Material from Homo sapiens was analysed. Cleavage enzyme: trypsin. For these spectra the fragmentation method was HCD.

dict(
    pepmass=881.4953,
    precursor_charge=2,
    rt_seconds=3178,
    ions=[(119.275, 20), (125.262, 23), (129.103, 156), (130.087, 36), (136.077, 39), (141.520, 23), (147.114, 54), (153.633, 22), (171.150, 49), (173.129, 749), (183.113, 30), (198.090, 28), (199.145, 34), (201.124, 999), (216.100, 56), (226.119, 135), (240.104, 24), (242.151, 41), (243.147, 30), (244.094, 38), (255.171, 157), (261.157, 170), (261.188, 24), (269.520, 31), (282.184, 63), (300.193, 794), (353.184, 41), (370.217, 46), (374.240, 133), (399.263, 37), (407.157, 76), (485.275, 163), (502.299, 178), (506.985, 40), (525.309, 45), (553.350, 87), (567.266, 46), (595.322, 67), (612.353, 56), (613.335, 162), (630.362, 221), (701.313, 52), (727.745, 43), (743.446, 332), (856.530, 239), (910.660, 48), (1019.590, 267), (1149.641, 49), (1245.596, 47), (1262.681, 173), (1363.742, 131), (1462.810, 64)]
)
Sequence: SLVVTNEYLLQQLNK (0.99)
Elemental formula: C79H132N20O25; Theoretical neutral mass: 1760.9672 Da; Precursor mass error: +5.0 ppm; Explained intensity: 83%; Bonds covered: 12 of 14; Protein match: Leucine-rich repeat-containing protein 36 (LRRC36, Q1X8D7); Organism: Homo sapiens; Order not fixed by the main ion series: S1-L2, N6-E7
Ions assigned: b2 at 201.124, b3 at 300.193, a2 at 173.129, y6 at 743.446, y8 at 1019.590, y7 at 856.530, y5 at 630.362, y4 at 502.299, y10 at 1262.681, y2 at 261.157, y4-17 at 485.275, y5-17 at 613.335, y1-18 at 129.103, y3 at 374.240, y11 at 1363.742, internal NEY at 407.157, y12 at 1462.810, b3-18 at 282.184, internal TN at 216.100, y1 at 147.114, internal VV-28 at 171.150, internal LQ at 242.151, immonium Y at 136.077, internal NE at 244.094, b4 at 399.263, y1-17 at 130.087, internal VV at 199.145, b2-18 at 183.113, y2-18 at 243.147, internal TN-18 at 198.090